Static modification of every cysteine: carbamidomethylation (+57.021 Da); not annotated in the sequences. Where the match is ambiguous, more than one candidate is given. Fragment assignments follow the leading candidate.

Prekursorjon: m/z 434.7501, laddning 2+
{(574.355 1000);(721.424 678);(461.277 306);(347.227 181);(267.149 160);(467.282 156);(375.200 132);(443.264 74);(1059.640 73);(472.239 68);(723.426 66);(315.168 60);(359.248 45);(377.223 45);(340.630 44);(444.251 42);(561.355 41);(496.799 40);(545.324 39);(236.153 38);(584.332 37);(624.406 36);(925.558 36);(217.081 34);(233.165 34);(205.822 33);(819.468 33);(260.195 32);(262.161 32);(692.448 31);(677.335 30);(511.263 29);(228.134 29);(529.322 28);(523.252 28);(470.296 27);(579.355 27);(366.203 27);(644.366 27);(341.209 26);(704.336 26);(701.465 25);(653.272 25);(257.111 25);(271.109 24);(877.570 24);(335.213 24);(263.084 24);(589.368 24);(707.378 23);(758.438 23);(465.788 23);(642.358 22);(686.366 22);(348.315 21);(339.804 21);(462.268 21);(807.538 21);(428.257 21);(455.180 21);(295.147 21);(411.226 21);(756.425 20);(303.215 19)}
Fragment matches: 228.134 -> LN internal, 267.149 -> a2, 295.147 -> b2, 315.168 -> NLS internal, 347.227 -> y3, 375.200 -> FLN internal, 443.264 -> y4-18, 444.251 -> y4-17, 461.277 -> y4, 574.355 -> y5, 721.424 -> y6
Proposed peptide: FFLNLSK
Confidence: 0.85
Close rivals: another sequence or form (0.15)
Modifications: none
Elemental formula: C43H65N9O10
Monoisotopic mass: 867.4854 Da
Error: +0.2 ppm
Intensity explained: 60%
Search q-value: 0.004

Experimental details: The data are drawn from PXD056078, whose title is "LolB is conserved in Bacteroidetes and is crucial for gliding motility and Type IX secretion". The sample analysed here came from Flavobacterium johnsoniae. Cleaved with trypsin. Acquisition instrument: timsTOF Pro.